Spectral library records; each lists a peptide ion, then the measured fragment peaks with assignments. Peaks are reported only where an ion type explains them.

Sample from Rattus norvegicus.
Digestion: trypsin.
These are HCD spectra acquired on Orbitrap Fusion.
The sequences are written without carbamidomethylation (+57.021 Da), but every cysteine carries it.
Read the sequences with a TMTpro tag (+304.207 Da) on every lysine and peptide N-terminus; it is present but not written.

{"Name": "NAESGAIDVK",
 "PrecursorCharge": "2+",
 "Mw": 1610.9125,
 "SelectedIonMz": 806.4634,
 "productMz": [305.215, 391.263, 419.258, 451.320, 462.300, 490.295, 550.389, 591.343, 619.338, 665.416, 706.370, 763.392, 778.500, 797.460, 797.953, 834.429, 849.537, 906.559, 947.513, 993.591, 1062.539, 1122.634, 1161.608, 1193.670],
 "RelativeIntensity": [32, 10, 60, 94, 12, 33, 100, 13, 54, 55, 22, 23, 22, 8, 15, 66, 10, 19, 35, 28, 89, 7, 24, 11],
 "annotation": ["intact tag", "a1", "b1", "y1", "a2", "b2", "y2", "a3", "b3", "y3", "b4", "b5", "y4", "p-18^2", "p-17^2", "b6", "y5", "y6", "b7", "y7", "b8", "y8", "b9", "y9"]}
Confidence in the match: very strong, 99%

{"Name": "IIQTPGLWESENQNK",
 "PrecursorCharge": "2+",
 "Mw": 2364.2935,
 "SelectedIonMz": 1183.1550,
 "productMz": [268.165, 305.214, 390.303, 418.298, 451.320, 503.387, 531.382, 565.362, 631.446, 659.441, 693.421, 732.494, 742.478, 760.488, 790.437, 807.464, 914.563, 936.506, 1023.538, 1027.647, 1152.581, 1338.660, 1605.818],
 "RelativeIntensity": [4, 44, 44, 100, 24, 5, 44, 20, 7, 48, 9, 7, 6, 29, 3, 12, 5, 5, 10, 6, 4, 3, 5],
 "annotation": ["PGL internal", "intact tag", "a1", "b1", "y1", "a2", "b2", "y2", "a3", "b3", "y3", "a4", "b4-18", "b4", "y4-17", "y4", "b6", "y5", "y6", "b7", "y7", "y8", "y11"]}
Confidence in the match: very strong, 99%